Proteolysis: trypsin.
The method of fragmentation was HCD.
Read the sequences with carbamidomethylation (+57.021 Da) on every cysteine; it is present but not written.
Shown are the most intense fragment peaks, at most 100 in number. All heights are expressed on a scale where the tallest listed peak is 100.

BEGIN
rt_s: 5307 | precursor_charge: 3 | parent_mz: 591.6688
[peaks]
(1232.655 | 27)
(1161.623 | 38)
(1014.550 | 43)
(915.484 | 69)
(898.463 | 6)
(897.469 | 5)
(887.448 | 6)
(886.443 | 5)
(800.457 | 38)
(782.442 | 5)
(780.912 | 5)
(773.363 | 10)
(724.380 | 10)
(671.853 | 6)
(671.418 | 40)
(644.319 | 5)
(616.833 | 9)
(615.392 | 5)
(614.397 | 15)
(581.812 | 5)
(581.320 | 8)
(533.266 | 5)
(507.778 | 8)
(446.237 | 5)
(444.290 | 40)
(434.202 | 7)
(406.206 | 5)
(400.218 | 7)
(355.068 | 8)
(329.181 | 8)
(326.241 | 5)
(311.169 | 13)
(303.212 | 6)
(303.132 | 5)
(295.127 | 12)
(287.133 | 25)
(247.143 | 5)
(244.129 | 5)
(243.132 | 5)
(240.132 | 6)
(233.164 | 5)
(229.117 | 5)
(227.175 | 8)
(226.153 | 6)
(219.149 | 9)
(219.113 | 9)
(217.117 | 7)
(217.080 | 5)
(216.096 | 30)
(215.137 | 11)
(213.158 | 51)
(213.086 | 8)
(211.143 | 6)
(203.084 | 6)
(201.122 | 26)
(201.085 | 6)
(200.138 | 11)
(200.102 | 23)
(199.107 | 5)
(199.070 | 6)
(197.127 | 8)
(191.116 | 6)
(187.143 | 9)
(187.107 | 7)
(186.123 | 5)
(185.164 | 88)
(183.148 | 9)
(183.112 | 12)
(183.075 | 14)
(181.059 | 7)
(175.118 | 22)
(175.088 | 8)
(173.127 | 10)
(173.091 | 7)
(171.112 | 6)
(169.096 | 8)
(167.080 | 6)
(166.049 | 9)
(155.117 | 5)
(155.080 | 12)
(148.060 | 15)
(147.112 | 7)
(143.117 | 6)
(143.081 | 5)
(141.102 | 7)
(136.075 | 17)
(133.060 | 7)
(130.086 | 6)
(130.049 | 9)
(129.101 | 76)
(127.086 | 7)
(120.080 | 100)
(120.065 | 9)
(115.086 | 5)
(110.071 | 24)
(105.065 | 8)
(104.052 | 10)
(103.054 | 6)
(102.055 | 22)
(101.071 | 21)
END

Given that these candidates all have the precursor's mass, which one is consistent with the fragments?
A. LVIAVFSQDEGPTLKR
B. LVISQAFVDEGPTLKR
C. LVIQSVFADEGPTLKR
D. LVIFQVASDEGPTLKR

LVISQAFVDEGPTLKR, labeled B. Tally of matched b and y ions: 10 for A, 16 for B, 12 for C and 10 for D.

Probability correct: 0.99
Fragment ions:
mz,ion
175.118,y1
303.212,y2
614.397,y5
671.418,y6
800.457,y7
915.484,y8
1014.550,y9
507.778,y9²⁺
1161.623,y10
581.320,y10²⁺
1232.655,y11
616.833,y11²⁺
724.380,y13²⁺
780.912,y14²⁺
213.158,b2
326.241,b3
200.138,y3-NH3²⁺
782.442,y7-H2O
897.469,y8-H2O
898.463,y8-NH3
671.853,y12-H2O²⁺
185.164,a2
127.086,internal GP-CO
155.080,internal GP
171.112,internal PT-CO
173.127,internal IS-CO
183.112,internal IS-H2O
187.143,internal TL-CO
191.116,internal AF-CO
197.127,internal TL-H2O
199.107,internal PT
200.102,internal QA
201.122,internal IS
215.137,internal TL
216.096,internal SQ
219.113,internal AF
219.149,internal FV-CO
247.143,internal FV
287.133,internal SQA
311.169,internal ISQ-H2O
329.181,internal ISQ
400.218,internal ISQA
434.202,internal SQAF
446.237,internal QAFV
101.071,Q immonium
102.055,E immonium
120.080,F immonium